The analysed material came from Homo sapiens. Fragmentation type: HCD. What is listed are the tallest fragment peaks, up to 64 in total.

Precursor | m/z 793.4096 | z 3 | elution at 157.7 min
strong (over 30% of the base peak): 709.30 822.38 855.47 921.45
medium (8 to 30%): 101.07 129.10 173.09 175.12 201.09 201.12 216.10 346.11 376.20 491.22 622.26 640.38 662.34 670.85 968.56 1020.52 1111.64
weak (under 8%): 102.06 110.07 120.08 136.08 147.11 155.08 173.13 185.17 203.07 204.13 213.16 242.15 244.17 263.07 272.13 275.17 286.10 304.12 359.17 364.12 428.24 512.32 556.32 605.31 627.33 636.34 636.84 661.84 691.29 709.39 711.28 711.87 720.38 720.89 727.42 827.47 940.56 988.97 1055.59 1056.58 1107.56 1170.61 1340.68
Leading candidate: IRELQSQISDTSVVLSMDNSR - 99%
Mods: none
Bond coverage: 15 of 20
Species: Homo sapiens
Precursor neutral mass: 2377.207 Da
Order not shown by the fragments: I1-L4, D10-T11, N19-S20
Ion assignments:
175.12: y1
376.20: y3
491.22: y4
622.26: y5
709.30: y6
822.38: y7
921.45: y8
1020.52: y9
1107.56: y10
512.32: b4
640.38: b5
727.42: b6
855.47: b7
428.24: b7^2
968.56: b8
1055.59: b9
636.34: b11^2
359.17: y3-NH3
691.29: y6-H2O
627.33: b11-H2O^2
1340.68: b12-H2O
670.85: b12-H2O^2
720.38: b13-H2O^2
827.47: a7
940.56: a8
173.13: int(IS-CO)
185.17: int(VL-CO)
201.12: int(IS)
203.07: int(SD)
213.16: int(VL)
216.10: int(QS)
242.15: int(LQ)
286.10: int(SDT-H2O)
304.12: int(SDT)
101.07: Q immonium
102.06: E immonium
636.84: b11^2 13C
720.89: b13-H2O^2 13C